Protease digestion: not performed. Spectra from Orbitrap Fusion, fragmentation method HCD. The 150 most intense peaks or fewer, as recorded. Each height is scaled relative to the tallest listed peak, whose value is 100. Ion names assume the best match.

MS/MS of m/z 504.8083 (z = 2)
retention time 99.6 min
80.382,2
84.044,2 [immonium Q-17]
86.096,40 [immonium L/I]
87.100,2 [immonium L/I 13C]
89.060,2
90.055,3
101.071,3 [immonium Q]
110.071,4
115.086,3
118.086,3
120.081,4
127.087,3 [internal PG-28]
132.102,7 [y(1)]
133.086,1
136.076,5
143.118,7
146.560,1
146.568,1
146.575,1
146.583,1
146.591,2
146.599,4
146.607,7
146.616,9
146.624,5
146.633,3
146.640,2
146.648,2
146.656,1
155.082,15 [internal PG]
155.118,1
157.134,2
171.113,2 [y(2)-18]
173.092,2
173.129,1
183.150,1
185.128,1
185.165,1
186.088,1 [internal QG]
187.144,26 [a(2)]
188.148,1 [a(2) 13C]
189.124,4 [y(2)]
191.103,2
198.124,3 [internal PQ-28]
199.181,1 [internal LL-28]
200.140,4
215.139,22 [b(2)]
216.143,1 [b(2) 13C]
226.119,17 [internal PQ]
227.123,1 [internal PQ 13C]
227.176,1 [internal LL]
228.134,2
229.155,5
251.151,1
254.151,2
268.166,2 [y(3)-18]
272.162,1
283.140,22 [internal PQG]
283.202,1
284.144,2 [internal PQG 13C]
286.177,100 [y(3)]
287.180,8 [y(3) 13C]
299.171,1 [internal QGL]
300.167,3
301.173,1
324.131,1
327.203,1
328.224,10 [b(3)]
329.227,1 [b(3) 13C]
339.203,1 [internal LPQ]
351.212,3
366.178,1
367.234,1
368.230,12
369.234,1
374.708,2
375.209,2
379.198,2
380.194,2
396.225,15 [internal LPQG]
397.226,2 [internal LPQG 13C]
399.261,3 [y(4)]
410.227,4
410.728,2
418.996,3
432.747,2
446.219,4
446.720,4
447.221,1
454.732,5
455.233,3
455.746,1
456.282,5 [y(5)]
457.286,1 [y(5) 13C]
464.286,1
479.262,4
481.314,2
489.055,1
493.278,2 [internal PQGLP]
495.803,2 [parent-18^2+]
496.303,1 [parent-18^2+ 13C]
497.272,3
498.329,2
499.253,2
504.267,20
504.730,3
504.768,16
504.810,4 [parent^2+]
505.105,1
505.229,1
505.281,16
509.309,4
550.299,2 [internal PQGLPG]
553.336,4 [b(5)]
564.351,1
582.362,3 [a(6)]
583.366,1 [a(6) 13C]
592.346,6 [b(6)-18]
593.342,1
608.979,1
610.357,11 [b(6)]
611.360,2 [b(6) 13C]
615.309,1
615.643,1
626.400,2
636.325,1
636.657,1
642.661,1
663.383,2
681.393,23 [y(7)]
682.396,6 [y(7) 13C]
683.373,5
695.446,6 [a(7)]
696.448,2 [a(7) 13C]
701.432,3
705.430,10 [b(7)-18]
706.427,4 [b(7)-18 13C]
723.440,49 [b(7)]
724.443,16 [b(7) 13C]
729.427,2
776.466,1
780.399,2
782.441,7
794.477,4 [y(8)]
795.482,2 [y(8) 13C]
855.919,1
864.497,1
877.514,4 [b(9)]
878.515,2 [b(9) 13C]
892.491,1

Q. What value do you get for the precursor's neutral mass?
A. The neutral mass is 1007.602 Da, from (m/z − 1.00728) × 2.

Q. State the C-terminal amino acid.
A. Leucine or isoleucine, written L/I.

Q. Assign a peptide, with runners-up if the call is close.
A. TLLPQGLPGL
Certainty: 0.99